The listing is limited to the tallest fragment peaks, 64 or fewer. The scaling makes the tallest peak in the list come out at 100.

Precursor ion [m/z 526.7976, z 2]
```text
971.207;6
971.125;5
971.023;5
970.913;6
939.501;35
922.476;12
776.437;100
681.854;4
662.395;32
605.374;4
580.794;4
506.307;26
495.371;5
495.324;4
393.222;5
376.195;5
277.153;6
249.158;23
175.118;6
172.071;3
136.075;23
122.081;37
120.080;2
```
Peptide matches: {"IYNGVLFAR": 0.99}
Modifications: none; Theoretical neutral mass: 1051.5815 Da; Cleavages seen: 7 of 8; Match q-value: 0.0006; Protein match: KOW domain-containing protein (SS50377_18443, V6LEL1); Species: Spironucleus salmonicida; Measured neutral mass: 1051.581 Da; Stretches of unproven order: F7-A8
Ions assigned: {"175.118": "y1", "393.222": "y3", "506.307": "y4", "605.374": "y5", "662.395": "y6", "776.437": "y7", "939.501": "y8", "277.153": "b2", "376.195": "y3-NH3", "922.476": "y8-NH3", "249.158": "a2", "172.071": "int(NG)", "120.080": "Imm-F", "136.075": "Imm-Y"}

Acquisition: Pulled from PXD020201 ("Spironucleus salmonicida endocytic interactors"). Species: Spironucleus salmonicida. The sample: extract: native anti-HA co-immunoprecipitation eluate. Protease for the digest: trypsin. The data come from Orbitrap Fusion Lumos.